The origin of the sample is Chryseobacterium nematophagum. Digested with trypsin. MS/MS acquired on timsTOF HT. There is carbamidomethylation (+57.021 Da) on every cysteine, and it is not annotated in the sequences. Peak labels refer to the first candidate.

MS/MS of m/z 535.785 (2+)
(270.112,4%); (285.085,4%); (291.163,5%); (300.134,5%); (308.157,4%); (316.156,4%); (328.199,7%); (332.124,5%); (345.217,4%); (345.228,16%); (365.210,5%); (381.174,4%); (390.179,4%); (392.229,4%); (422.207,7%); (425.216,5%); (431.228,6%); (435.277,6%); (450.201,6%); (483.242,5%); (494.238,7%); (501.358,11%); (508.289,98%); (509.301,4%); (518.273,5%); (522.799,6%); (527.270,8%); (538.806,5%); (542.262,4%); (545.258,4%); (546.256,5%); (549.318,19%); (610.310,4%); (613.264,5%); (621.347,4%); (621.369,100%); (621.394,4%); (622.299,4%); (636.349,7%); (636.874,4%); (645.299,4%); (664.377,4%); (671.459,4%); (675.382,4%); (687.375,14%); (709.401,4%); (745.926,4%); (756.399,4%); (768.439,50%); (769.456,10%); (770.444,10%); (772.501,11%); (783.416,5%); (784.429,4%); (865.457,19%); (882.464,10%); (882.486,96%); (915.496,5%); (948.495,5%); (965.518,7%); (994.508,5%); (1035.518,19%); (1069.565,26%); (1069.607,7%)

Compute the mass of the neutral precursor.
By the relation M = (m/z − 1.00728) × 2, M is 1069.555 Da.

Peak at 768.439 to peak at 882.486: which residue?
Observed 114.047, residue mass 114.043, matched to asparagine (N).

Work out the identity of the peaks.
y3-NH3: 328.199
y3: 345.228
a4: 422.207
b4: 450.201
y4: 508.289
precursor-NH3++: 527.270
b5-NH3: 546.256
y5: 621.369
y6: 768.439
y7-NH3: 865.457
y7: 882.486
y8-H2O: 965.518

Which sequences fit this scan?
- STNFLYLGR, almost certain